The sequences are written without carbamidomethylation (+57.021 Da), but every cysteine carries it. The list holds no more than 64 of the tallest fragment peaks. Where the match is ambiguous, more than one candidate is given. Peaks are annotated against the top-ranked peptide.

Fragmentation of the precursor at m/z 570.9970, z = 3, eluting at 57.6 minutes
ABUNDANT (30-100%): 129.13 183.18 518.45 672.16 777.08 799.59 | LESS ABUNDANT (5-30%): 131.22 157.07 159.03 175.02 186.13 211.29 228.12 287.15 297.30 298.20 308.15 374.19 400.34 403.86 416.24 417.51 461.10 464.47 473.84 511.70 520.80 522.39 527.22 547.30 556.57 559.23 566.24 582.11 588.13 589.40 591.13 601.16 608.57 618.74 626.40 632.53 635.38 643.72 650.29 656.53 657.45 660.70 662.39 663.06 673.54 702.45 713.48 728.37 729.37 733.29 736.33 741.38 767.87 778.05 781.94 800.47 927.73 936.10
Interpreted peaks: a2 (131.22), y1-H2O (157.07), b2 (159.03), y1 (175.02), a3 (228.12), y7 2+ (400.34), y8 2+ (464.47), y14 3+ (518.45), y5 (589.40), y12-H2O 2+ (663.06), y12 2+ (672.16), y6 (702.45), y13 2+ (728.37), y14 2+ (777.08), y7 (799.59), y7 M+1 (800.47), y8 (927.73)
Candidate peptides:
#1 ASPLNSDVKPITISIR [secure, 99%]
PTMs: none | Intensity explained: 53% | Backbone bonds with an ion: 8 of 15 | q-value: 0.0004 | Protein: Biopolymer transport protein ExbD/TolR (BK022_18250, A0A1S1P375) | Species: Methylorubrum extorquens | Order not shown by the fragments: A1-S2, N5-V8, T12-I15

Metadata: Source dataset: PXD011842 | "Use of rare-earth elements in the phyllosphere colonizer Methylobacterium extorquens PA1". The sample derives from Methylorubrum extorquens PA1. Experimental condition: strain: PA1; material: bacterial cells. Protease: trypsin. The mass spectrometer used was Orbitrap Fusion, with HCD as the fragmentation method. Fragment m/z values are accurate only to about 0.5.